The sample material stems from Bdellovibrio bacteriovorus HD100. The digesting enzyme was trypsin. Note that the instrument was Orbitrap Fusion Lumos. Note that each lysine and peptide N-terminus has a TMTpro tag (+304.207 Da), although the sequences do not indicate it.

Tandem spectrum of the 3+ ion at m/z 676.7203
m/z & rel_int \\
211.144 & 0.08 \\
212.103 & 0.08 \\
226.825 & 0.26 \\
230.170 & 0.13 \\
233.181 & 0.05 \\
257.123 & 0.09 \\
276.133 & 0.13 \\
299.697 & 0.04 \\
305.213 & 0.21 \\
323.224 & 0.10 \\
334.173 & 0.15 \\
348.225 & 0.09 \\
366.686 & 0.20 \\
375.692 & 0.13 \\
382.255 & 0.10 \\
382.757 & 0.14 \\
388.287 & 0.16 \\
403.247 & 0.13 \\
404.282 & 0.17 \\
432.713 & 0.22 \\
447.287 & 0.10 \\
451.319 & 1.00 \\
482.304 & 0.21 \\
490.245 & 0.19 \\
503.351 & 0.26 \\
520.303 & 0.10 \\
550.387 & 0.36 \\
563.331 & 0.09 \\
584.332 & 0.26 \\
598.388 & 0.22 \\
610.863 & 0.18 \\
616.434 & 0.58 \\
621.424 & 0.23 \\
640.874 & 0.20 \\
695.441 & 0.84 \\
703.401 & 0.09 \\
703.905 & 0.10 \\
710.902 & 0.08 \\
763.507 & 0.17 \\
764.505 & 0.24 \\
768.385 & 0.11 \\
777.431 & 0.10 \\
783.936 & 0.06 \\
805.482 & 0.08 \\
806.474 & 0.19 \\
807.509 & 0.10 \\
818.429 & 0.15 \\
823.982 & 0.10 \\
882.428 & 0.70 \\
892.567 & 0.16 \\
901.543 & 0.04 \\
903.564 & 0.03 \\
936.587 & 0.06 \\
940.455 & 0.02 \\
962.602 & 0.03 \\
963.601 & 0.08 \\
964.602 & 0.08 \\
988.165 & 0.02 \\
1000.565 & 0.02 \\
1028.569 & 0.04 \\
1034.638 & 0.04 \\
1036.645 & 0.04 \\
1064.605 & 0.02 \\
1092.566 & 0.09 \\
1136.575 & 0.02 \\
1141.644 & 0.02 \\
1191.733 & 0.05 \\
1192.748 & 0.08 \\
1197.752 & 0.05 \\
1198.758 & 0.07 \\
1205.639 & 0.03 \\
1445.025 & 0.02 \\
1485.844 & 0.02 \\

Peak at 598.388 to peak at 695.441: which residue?
The observed gap, 97.053, agrees with the residue mass of proline (P), 97.053.

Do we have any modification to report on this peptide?
Yes. Modification(s): oxidation on M1.

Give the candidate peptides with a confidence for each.
M[Oxidation]NTTNPLLQPFK
Estimated probability: 0.99

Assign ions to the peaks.
299.697 = y2 2+, 305.213 = whole tag, 348.225 = y3 2+, 451.319 = y1, 598.388 = y2, 695.441 = y3, 768.385 = b4, 806.474 = y4-NH3, 818.429 = b5-CH4SO, 882.428 = b5, 936.587 = y5, 1028.569 = b7-CH4SO, 1092.566 = b7, 1141.644 = b8-CH4SO, 1205.639 = b8
Looks chimeric with: VVLFQAANANAAVK, charge 3, m/z 675.41; its peaks: 503.351 = b2, 550.387 = y2, 616.434 = b3, 621.424 = y3, 763.507 = b4, 962.602 = b6